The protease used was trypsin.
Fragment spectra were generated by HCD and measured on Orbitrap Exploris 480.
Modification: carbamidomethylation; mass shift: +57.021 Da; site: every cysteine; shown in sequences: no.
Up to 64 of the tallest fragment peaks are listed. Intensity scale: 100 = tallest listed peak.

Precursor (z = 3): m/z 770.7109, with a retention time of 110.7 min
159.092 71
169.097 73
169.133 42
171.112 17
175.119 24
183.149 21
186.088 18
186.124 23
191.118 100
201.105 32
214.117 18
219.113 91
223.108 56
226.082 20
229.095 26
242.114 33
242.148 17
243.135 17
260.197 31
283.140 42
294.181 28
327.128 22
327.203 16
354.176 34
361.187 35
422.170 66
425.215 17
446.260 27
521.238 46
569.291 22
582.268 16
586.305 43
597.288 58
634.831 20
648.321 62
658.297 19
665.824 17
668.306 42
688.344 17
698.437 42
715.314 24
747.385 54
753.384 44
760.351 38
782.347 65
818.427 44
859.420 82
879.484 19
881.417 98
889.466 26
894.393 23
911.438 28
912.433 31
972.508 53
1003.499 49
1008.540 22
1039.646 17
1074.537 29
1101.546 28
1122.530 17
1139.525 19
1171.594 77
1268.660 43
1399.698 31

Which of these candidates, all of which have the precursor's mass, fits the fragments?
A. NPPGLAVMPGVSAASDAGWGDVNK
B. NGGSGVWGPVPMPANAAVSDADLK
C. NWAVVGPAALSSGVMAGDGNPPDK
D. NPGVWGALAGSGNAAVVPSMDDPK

The peptide is NGGSGVWGPVPMPANAAVSDADLK (B).

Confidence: 0.99
Ions assigned: 260.197 is y2+ | 446.260 is y4+ | 648.321 is y6+ | 747.385 is y7+ | 818.427 is y8+ | 889.466 is y9+ | 1003.499 is y10+ | 1074.537 is y11+ | 1171.594 is y12+ | 586.305 is y12++ | 1399.698 is y14+ | 229.095 is b3+ | 658.297 is b7+ | 715.314 is b8+ | 911.438 is b10+ | 1139.525 is b12+ | 894.393 is b10-NH3+ | 242.148 is int(AAV) | 283.140 is int(PAN) | 294.181 is int(PVP) | 354.176 is int(PANA) | 425.215 is int(PANAA) | 582.268 is int(PMPANA) | 159.092 is imm. W | 912.433 is b10+ iso1